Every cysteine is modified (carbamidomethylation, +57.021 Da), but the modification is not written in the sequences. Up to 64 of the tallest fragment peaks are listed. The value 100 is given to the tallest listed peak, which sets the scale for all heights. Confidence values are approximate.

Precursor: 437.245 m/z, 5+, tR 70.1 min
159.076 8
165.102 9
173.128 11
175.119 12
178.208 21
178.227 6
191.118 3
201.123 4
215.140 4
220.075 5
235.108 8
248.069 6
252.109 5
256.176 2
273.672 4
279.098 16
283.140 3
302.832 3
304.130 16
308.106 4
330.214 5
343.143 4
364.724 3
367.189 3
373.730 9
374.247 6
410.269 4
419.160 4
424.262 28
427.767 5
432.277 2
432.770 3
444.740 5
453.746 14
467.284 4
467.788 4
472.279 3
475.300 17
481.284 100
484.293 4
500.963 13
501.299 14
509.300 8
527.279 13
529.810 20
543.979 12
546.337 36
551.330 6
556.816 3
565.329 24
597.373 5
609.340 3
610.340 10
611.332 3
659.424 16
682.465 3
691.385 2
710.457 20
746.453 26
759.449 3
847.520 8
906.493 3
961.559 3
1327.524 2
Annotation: 175.119 [y1] | 475.300 [y4] | 546.337 [y5] | 273.672 [y5^2+] | 659.424 [y6] | 330.214 [y6^2+] | 746.453 [y7] | 373.730 [y7^2+] | 906.493 [y8] | 453.746 [y8^2+] | 302.832 [y8^3+] | 527.279 [y9^2+] | 256.176 [b2] | 484.293 [b4] | 597.373 [b5] | 710.457 [b6] | 847.520 [b7] | 424.262 [b7^2+] | 961.559 [b8] | 481.284 [b8^2+] | 529.810 [b9^2+] | 565.329 [b10^2+] | 364.724 [y7-18^2+] | 444.740 [y8-18^2+] | 472.279 [b8-18^2+] | 556.816 [b10-17^2+] | 682.465 [a6] | 173.128 [SL-28 internal] | 201.123 [SL internal] | 220.075 [CS-28 internal] | 248.069 [CS internal] | 252.109 [HN internal] | 283.140 [NPA internal] | 308.106 [FC internal]
ID: VRVELLHNPAFCSLATAKR - almost certain
Neutral mass: 2181.189 Da
Order taken from the database: V1-R2, V3-E4, T16-K18

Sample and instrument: Sample organism: Macaca mulatta. Recorded for this sample: material: depleted plasma; health: cortical injury of primary motor cortex; time: 14 days after injury (before second infusion). Peptides were generated by digestion with trypsin. The peptide ions were fragmented by HCD; the mass spectrometer was Orbitrap Fusion Lumos.